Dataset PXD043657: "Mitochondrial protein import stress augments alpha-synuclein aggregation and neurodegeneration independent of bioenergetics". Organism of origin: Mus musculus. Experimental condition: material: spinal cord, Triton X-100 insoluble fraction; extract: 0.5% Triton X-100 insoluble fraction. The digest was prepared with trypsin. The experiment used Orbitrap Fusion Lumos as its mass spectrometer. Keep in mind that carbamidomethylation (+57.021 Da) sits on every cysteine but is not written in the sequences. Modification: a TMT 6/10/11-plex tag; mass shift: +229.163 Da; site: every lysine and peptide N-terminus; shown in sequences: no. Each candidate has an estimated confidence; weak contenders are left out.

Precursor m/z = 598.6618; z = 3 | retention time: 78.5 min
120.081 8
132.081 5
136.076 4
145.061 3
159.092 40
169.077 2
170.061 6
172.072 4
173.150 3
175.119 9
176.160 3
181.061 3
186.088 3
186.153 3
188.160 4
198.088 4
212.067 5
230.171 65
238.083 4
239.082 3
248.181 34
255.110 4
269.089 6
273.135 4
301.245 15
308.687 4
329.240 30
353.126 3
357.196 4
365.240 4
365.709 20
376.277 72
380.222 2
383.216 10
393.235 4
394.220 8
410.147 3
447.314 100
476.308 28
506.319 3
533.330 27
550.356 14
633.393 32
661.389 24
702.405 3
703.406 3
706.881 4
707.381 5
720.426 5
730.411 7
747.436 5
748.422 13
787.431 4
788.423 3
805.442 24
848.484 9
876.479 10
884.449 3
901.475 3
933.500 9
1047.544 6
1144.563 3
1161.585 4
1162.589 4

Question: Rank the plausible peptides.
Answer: VFGQSGAGNNWAK
ID confidence: near certain

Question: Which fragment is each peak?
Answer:
y1+	376.277
y2+	447.314
y3+	633.393
y4+	747.436
b1+	329.240
b2+	476.308
b3+	533.330
b4+	661.389
b5+	748.422
b6+	805.442
b7+	876.479
b8+	933.500
b9+	1047.544
b10+	1161.585
y3-NH3++	308.687
y4-NH3++	365.709
y6-NH3+	901.475
b5-H2O+	730.411
b6-H2O+	787.431
b6-NH3+	788.423
b10-NH3+	1144.563
a1+	301.245
a5+	720.426
a7+	848.484
int(SG)	145.061
int(GN)	172.072
int(GQ)	186.088
imm. F	120.081
imm. W	159.092
intact tag	230.171
b10+ 13C	1162.589

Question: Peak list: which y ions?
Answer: y1, y2, y3 and y4.

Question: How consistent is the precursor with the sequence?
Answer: +0.5 ppm, based on a calculated m/z of 598.6615.

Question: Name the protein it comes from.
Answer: Tubulin beta-4A chain (Tubb4a, Q9D6F9), residues 91 to 103 (shared; other genes: 4).

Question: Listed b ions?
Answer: b1, b2, b3, b4, b5, b6, b7, b8, b9 and b10.